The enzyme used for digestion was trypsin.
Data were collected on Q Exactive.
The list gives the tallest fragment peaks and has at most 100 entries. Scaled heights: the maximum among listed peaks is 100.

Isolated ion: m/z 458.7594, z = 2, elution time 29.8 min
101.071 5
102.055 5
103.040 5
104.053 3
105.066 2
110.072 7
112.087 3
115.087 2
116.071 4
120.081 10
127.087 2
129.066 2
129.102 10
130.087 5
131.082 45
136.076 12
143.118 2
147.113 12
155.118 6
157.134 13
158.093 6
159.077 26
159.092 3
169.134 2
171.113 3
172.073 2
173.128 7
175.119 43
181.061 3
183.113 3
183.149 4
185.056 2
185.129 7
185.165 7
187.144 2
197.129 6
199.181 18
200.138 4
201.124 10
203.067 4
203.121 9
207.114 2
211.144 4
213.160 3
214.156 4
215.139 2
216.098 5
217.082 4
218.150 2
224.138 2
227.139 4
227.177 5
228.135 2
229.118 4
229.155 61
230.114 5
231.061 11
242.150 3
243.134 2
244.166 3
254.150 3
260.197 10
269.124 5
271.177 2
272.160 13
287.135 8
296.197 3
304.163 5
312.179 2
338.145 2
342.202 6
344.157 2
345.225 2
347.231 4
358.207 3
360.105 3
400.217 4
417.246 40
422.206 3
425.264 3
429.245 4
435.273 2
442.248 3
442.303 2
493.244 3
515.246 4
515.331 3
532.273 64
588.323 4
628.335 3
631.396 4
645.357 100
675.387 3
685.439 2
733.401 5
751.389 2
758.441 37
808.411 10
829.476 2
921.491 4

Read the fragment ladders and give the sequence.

The neutral mass is 915.504 Da for the 2+ precursor at m/z 458.7594.

The y ions, taken from the C-terminus, build up from water plus a proton (19.018):
y1 175.119: +156.101 = R
y2 304.163: +129.044 = E
y3 417.246: +113.083 = L/I
y4 532.273: +115.027 = D
y5 645.357: +113.084 = L/I
y6 758.441: +113.084 = L/I
y7 829.476: +71.035 = A
Whole peptide (MH+) minus the last y ion: 87.04 = S

b series, reading in from the N-terminus, initial value a proton (1.007):
b2 159.077: +158.070 = a gap consistent with A + S, or G + T
b3 272.160: +113.083 = L/I

It matches SAILDIER, which is 915.503 Da by calculation. The ladders do not distinguish L from I.

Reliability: high, 99%
Assignments:
102.055  imm. E
112.087  imm. R-NH3
131.082  a2
157.134  internal AI-CO
158.093  y1-NH3
159.077  b2
175.119  y1
185.129  internal AI
199.181  internal IL-CO
201.124  internal LD-CO
215.139  internal IE-CO
227.177  internal IL
229.118  internal LD
243.134  internal IE
244.166  a3
254.150  b3-H2O
272.160  b3
287.135  y2-NH3
304.163  y2
342.202  internal ILD
400.217  y3-NH3
417.246  y3
515.246  y4-NH3
532.273  y4
628.335  y5-NH3
645.357  y5
758.441  y6
829.476  y7